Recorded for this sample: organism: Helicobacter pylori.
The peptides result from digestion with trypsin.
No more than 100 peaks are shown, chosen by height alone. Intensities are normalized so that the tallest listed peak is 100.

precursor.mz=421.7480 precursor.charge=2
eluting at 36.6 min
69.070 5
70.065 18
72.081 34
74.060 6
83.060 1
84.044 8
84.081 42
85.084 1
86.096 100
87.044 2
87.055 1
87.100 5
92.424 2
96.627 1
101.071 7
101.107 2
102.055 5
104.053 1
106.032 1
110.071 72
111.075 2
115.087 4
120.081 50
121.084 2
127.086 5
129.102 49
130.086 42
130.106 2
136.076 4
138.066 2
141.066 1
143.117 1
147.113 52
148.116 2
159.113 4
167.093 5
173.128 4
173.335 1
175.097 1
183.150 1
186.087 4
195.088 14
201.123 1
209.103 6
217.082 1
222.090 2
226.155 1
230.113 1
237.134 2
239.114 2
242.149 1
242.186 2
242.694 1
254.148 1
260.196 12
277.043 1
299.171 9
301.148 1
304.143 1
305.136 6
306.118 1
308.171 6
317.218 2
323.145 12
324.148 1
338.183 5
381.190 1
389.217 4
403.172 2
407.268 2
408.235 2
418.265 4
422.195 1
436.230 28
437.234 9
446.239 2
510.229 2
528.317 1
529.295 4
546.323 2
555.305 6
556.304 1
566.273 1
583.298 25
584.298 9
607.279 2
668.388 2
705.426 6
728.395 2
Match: HGQLFIK (99%)
Monoisotopic mass: 841.4810 Da; Precursor mass error: +0.5 ppm; Order not shown by the fragments: none
Interpreted peaks:
84.044 immonium Q-NH3
84.081 immonium K-NH3
85.084 immonium K-NH3 M+1
86.096 immonium L/I
87.100 immonium L/I M+1
101.071 immonium Q
101.107 immonium K
110.071 immonium H
111.075 immonium H M+1
120.081 immonium F
121.084 immonium F M+1
129.102 y(1)-H2O
130.086 y(1)-NH3
130.106 y(1)-H2O M+1
147.113 y(1)
148.116 y(1) M+1
167.093 a(2)
186.087 int(GQ)
195.088 b(2)
242.149 int(QL)
242.186 y(2)-H2O
260.196 y(2)
299.171 int(GQL)
305.136 b(3)-H2O
306.118 b(3)-NH3
323.145 b(3)
324.148 b(3) M+1
389.217 int(QLF)
407.268 y(3)
408.235 a(4)
436.230 b(4)
437.234 b(4) M+1
446.239 int(GQLF)
555.305 a(5)
556.304 a(5) M+1
566.273 b(5)-NH3
583.298 b(5)
584.298 b(5) M+1
705.426 y(6)